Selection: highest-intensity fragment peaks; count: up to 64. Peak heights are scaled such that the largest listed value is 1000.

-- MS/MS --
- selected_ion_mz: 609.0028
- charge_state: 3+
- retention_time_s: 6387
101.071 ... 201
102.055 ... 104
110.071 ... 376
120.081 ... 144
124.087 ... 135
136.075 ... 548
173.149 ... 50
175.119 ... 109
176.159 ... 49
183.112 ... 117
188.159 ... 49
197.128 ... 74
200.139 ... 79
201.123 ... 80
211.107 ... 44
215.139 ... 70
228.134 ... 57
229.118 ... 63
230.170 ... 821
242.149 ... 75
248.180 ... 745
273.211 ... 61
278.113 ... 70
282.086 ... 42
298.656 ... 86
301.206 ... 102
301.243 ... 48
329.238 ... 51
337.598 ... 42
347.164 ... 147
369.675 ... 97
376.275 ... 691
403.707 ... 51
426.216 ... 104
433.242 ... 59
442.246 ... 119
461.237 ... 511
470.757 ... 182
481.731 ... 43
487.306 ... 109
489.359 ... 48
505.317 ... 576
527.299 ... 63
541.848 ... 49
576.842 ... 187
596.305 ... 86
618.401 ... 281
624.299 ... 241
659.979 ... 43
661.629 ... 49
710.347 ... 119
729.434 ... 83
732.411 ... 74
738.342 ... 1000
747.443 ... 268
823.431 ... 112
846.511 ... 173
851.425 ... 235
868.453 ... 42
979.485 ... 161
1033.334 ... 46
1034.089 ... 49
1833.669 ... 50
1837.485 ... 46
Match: [TMT6plex]-AC[Carbamidomethyl]YNIQVEIEK[TMT6plex]
Probability: 99%
PTMs: a TMT 6/10/11-plex tag on the N-terminus, carbamidomethylation on C2 and a TMT 6/10/11-plex tag on K11
Formula: C75[13C]8H135N17[15N]2O24S
Precursor mass error: +0.5 ppm
Matched intensity: 66%
Bond coverage: 10 of 10
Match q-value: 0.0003
Source protein: Stonin-1 (Ston1, Q8CDJ8)
Protein's organism: Mus musculus
Precursor neutral mass: 1823.987 Da
Assignments:
  376.28 y1
  505.32 y2
  618.40 y3
  747.44 y4
  846.51 y5
  301.21 b1
  461.24 b2
  624.30 b3
  738.34 b4
  851.43 b5
  979.49 b6
  487.31 y2-H2O
  729.43 y4-H2O
  273.21 a1
  433.24 a2
  596.31 a3
  710.35 a4
  823.43 a5
  200.14 int NI-CO
  201.12 int VE-CO
  211.11 int VE-H2O
  228.13 int NI
  229.12 int VE
  242.15 int IQ
  278.11 int YN
  101.07 Q immonium
  102.06 E immonium
  136.08 Y immonium
  230.17 tag ion

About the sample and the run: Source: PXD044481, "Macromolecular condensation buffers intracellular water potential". Source species: Mus musculus. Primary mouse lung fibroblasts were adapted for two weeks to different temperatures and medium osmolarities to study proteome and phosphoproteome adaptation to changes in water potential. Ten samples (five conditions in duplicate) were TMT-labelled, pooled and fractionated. Conditions of this sample: material: primary lung fibroblasts; tmt channels: control, hypoosmotic, hyperosmotic, low temperature, high temperature (duplicates) mixed in one run. For digestion, trypsin was used. MS2 spectra: HCD, acquired on Q Exactive.